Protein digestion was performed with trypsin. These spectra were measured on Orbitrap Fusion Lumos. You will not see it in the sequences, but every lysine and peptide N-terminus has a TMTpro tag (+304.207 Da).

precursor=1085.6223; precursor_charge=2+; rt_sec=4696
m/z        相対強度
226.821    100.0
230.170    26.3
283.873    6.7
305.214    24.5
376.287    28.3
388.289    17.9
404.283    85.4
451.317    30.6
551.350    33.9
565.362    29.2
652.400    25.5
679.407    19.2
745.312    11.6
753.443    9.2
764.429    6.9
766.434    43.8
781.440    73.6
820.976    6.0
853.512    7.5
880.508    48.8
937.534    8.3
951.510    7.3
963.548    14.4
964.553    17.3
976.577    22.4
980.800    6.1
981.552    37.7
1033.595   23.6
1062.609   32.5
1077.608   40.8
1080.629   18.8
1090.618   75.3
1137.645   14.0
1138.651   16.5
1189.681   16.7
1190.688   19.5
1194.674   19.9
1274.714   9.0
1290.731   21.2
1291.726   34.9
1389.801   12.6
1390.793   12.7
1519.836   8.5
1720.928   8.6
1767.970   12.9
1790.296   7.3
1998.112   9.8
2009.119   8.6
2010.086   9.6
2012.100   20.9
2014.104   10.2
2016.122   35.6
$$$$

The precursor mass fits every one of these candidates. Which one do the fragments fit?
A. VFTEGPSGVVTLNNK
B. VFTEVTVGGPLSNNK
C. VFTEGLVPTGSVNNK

Select B (VFTEVTVGGPLSNNK). Matching the b and y ions to the spectrum gives 8 for A, 20 for B and 8 for C.

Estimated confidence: near certain, 99%
Annotation:
305.214  tag ion
376.287  a1+
404.283  b1+
451.317  y1+
551.350  b2+
565.362  y2+
652.400  b3+
679.407  y3+
753.443  a4+
766.434  y4+
781.440  b4+
880.508  b5+
963.548  b6-H2O+
964.553  b6-H2O+ iso1
976.577  y6+
981.552  b6+
1033.595  y7+
1062.609  b7-H2O+
1080.629  b7+
1090.618  y8+
1137.645  b8+
1138.651  b8+ iso1
1189.681  y9+
1190.688  y9+ iso1
1194.674  b9+
1290.731  y10+
1291.726  b10+
1389.801  y11+
1390.793  y11+ iso1